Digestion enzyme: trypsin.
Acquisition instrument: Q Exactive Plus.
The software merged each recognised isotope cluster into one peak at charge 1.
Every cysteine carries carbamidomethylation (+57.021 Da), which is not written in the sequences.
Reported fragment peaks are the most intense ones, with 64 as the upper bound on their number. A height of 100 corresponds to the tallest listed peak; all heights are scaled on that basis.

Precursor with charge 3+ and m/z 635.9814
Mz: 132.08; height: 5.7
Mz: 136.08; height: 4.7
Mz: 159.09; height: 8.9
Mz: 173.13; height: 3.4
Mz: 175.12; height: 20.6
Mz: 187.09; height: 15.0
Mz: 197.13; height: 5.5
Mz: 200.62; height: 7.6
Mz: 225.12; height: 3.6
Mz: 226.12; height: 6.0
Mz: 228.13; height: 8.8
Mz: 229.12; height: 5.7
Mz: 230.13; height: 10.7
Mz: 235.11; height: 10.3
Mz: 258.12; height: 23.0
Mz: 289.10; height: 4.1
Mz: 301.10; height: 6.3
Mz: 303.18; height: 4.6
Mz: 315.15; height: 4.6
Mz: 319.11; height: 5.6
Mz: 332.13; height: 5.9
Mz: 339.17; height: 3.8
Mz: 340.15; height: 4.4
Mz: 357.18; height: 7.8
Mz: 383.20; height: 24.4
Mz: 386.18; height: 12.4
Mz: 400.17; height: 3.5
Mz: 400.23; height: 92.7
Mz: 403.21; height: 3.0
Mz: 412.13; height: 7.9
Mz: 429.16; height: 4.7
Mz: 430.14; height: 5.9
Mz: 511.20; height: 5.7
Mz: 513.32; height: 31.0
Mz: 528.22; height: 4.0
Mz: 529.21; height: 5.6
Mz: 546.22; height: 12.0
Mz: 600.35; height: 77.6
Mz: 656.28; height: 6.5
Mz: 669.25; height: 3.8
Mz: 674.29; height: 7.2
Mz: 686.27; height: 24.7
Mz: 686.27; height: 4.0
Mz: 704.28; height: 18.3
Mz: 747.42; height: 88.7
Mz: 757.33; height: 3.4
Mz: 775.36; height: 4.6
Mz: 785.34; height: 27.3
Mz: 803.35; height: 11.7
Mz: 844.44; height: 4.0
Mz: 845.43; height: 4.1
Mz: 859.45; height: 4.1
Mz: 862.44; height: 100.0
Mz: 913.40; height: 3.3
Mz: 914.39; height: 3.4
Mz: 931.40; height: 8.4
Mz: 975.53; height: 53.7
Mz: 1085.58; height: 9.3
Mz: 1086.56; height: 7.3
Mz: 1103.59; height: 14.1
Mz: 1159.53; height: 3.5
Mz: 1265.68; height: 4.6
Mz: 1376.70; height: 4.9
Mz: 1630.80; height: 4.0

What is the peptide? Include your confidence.
AWQCGTVQLDFSLPQR - 99%

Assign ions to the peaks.
159.09 (imm(W)) | 175.12 (y1) | 200.62 (y3(2+)) | 226.12 (internal-PQ) | 228.13 (internal-VQ) | 229.12 (internal-LD) | 230.13 (a2) | 235.11 (internal-FS) | 258.12 (b2) | 289.10 (internal-QC) | 301.10 (internal-CGT-18) | 303.18 (y2) | 315.15 (internal-WQ) | 319.11 (internal-CGT) | 357.18 (internal-QLD) | 383.20 (y3-17) | 386.18 (b3) | 400.23 (y3) | 513.32 (y4) | 600.35 (y5) | 686.27 (b6-18) | 704.28 (b6) | 747.42 (y6) | 775.36 (a7) | 785.34 (b7-18) | 803.35 (b7) | 844.44 (y7-18) | 845.43 (y7-18 13C) | 862.44 (y7) | 913.40 (b8-18) | 914.39 (b8-18 13C) | 931.40 (b8) | 975.53 (y8) | 1085.58 (y9-18) | 1086.56 (y9-17) | 1103.59 (y9) | 1159.53 (b10) | 1630.80 (y14-18)